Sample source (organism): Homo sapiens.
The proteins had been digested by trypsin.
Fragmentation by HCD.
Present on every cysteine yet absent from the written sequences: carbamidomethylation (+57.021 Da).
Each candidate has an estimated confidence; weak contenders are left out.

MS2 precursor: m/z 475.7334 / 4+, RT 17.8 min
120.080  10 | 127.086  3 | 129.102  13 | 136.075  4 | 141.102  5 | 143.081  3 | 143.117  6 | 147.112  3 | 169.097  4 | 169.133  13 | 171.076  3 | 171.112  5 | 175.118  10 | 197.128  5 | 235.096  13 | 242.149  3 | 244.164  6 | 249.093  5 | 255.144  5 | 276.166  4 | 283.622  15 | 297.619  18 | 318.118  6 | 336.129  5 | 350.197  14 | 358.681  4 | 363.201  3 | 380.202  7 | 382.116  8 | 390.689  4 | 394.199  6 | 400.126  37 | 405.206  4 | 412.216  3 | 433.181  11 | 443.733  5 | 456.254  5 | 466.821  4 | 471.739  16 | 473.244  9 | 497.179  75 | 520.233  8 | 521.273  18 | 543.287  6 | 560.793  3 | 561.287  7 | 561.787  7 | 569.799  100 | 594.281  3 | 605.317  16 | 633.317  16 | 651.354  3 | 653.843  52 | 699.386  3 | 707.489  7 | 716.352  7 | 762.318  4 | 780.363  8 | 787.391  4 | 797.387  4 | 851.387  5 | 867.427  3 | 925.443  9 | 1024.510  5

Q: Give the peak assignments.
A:
- 175.118: y1 +R
- 456.254: y4 +PSP
- 543.287: y5 +S
- 699.386: y6 +R
- 350.197: y6^2+
- 471.739: y8^2+ +QD
- 521.273: y9^2+ +V
- 569.799: y10^2+ +P
- 380.202: y10^3+
- 605.317: y11^2+ +A
- 653.843: y12^2+ +P
- 400.126: b3 +HM[Oxidation]D
- 497.179: b4 +P
- 249.093: b4^2+
- 297.619: b5^2+ +P
- 762.318: b7 +PA
- 255.144: y2-NH3
- 797.387: y7-NH3
- 925.443: y8-NH3
- 1024.510: y9-NH3
- 560.793: y10-H2O^2+
- 561.287: y10-NH3^2+
- 336.129: b3-CH4SO
- 382.116: b3-H2O
- 433.181: b4-CH4SO
- 141.102: PA-CO internal
- 169.097: PA internal
- 169.133: PV-CO internal
- 197.128: PV internal
- 363.201: PPPA internal
- 561.787: y10-NH3^2+ M+1

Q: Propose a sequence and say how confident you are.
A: HM[Oxidation]DPPPAPVQDRSPSPR
Estimated probability: 99%